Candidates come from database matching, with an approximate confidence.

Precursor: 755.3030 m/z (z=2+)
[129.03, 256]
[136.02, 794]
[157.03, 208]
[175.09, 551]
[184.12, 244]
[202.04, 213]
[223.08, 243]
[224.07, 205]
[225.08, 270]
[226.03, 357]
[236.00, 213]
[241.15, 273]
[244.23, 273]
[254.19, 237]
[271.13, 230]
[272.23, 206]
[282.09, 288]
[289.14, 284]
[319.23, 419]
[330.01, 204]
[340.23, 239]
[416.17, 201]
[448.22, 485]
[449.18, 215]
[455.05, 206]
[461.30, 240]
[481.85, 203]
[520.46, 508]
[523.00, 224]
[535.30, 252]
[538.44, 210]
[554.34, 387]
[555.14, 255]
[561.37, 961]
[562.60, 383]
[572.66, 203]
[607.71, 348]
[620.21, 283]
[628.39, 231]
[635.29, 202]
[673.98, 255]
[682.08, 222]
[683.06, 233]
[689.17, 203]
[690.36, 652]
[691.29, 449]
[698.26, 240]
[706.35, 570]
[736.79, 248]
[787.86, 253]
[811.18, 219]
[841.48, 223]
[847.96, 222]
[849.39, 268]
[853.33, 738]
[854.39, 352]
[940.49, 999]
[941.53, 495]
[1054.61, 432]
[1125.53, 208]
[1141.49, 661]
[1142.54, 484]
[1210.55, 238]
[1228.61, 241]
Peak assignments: 136.02 = imm. Y | 175.09 = y1 | 184.12 = b2-H3PO4 | 254.19 = a2 | 271.13 = b3-H3PO4 | 282.09 = b2 | 319.23 = y3 | 448.22 = y4 | 561.37 = y5 | 690.36 = y6 | 706.35 = precursor-H3PO4(2+) | 853.33 = y7 | 854.39 = y7 isotope | 940.49 = y8 | 941.53 = y8 isotope | 1054.61 = y9 | 1141.49 = y10 | 1142.54 = y10 isotope | 1210.55 = y11-H2O | 1228.61 = y11
Proposed peptide: S[Phospho]NSSNSYELESGR
Posterior probability: 0.70
Not ruled out: SNSS[Phospho]NSYELESGR 0.15; SNS[Phospho]SNSYELESGR 0.15
Too few site-determining ions to place the modification firmly.
From protein: Low-affinity glucose transporter HXT1 (HXT1, P32465)
Location: 13-25
Protein's organism: Saccharomyces cerevisiae
Measured neutral mass: 1508.591 Da

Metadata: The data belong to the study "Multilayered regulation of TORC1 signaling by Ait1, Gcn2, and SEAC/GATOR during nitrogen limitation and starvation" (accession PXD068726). Species sampled: Saccharomyces cerevisiae. Enzyme used for proteolysis: trypsin. Note that the instrument was Orbitrap Fusion Lumos. Fragment tolerance: 0.5 m/z.